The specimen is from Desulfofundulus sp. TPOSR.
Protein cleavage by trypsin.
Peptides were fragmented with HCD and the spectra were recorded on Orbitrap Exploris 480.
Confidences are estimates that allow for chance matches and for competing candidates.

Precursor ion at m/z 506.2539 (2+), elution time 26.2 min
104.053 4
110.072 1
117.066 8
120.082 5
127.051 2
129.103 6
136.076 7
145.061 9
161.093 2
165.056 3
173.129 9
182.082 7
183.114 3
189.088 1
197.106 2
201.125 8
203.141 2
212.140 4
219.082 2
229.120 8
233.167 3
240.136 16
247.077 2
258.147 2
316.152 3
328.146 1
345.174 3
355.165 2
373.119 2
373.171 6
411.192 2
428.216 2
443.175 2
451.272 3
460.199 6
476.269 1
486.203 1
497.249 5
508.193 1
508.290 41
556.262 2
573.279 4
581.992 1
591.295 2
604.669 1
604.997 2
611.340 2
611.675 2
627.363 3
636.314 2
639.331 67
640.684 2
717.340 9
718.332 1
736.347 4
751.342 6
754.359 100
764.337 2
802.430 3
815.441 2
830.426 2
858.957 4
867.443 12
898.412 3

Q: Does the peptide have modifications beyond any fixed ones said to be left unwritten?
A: No, none to report.

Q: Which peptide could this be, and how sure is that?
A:
* GSLDMGRIY - 99%

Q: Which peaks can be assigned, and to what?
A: {"imm. M": 104.053, "a2": 117.066, "b2-H2O": 127.051, "imm. Y": 136.076, "b2": 145.061, "int. SL-CO": 173.129, "y1": 182.082, "int. SL-H2O": 183.114, "int. SL": 201.125, "int. DM-CO": 219.082, "int. LD": 229.120, "b3-H2O": 240.136, "int. DM": 247.077, "b3": 258.147, "int. SLD": 316.152, "int. MGR": 345.174, "b4-H2O": 355.165, "b4": 373.171, "y3": 451.272, "int. DMGR": 460.199, "b5-H2O": 486.203, "p-H2O++": 497.249, "y4": 508.290, "y5": 639.331, "b7": 717.340, "y6-H2O": 736.347, "y6": 754.359, "a8": 802.430, "b8": 830.426, "y7": 867.443}

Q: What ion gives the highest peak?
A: m/z 754.359 represents y6, namely the last 6 residues (DMGRIY), charge 1+.

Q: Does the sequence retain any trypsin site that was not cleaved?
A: 1, namely after R7.